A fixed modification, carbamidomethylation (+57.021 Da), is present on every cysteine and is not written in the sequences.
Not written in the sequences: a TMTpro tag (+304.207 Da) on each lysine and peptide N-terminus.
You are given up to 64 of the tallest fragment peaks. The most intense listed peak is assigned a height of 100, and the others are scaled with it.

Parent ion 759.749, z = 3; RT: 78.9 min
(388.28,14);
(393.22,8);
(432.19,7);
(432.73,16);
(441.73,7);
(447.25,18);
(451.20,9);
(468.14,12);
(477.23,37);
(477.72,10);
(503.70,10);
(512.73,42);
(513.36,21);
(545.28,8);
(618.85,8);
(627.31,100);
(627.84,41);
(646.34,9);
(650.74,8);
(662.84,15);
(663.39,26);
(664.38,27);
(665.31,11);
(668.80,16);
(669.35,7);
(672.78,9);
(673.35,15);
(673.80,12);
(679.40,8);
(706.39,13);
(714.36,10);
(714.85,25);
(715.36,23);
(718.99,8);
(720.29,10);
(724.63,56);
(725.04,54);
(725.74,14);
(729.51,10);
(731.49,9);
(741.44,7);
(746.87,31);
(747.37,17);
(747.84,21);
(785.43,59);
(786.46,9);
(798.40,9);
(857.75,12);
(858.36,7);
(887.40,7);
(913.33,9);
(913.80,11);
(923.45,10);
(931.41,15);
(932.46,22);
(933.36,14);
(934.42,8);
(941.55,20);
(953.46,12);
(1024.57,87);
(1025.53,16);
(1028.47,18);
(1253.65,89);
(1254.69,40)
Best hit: AAPPGSPAAPQSPLWLDAAR - 90%
PTMs: only the fixed ones | Elemental formula: C97[13C]7H162N26[15N]2O29 | Calculated mass: 2276.2238 Da | Matched intensity: 50% | Cleavages seen: 10 of 19 | Protein: Glutamate--cysteine ligase EgtA (egtA, A0A291QLU3) | Neutral mass: 2276.225 Da | Residues whose order the peaks leave open: A1-A2, P3-S6, P10-Q11, P13-L14, D17-R20
Explained peaks: y4 432.19, y5 545.28, y6 731.49, y8 941.55, y9 1028.47, y11 1253.65, y11^2 627.31, y12^2 662.84, y14^2 746.87, b2 447.25, b6 785.43, b7^2 441.73, b8 953.46, b8^2 477.23, b9 1024.57, b9^2 512.73, b12^2 668.80, y6-NH3 714.36, b16^2 or y8-H2O 923.45, b6 iso1 786.46, b9 iso1 1025.53, y11 iso1 1254.69

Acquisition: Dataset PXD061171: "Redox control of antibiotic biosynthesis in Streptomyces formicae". The sample is from Streptomyces formicae. Conditions of this sample: material: whole-cell biomass; medium: SFM agar; time: 5 days growth. For digestion, trypsin was used. Acquired on Orbitrap Eclipse with CID. Fragment masses are of low resolution, good to about 0.5 m/z.